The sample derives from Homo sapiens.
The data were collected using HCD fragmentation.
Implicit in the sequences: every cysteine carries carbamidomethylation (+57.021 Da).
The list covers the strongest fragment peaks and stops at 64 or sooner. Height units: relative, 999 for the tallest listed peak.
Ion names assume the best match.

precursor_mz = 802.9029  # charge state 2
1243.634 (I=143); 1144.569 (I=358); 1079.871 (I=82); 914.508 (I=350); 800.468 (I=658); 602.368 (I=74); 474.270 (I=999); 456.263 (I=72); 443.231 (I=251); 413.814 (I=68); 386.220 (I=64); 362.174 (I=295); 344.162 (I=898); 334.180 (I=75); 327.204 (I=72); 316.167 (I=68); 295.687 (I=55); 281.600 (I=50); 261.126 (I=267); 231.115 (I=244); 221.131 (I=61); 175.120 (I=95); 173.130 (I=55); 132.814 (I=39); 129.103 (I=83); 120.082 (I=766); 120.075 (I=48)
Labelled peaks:
y1+ +R 175.12
y4+ +PTT 474.27
y5+ +K 602.37
y7+ +PT 800.47
y8+ +N 914.51
y10+ +DD 1144.57
y11+ +V 1243.63
b2+ +[Acetyl]-AF 261.13
b3+ +T 362.17
y4-H2O+ 456.26
b3-H2O+ 344.16
b4-H2O+ 443.23
a3+ 334.18
int(PTK) 327.20
Imm-F 120.08
Peptide: [Acetyl]-AFTVDDNPTKPTTR
Confidence: firm, 99%
Mods: acetylation on the N-terminus
Elemental formula: C69H109N19O25
Calculated monoisotopic mass: 1603.7842 Da
Precursor error: +4.4 ppm
Protein's organism: Homo sapiens
Observed mass: 1603.791 Da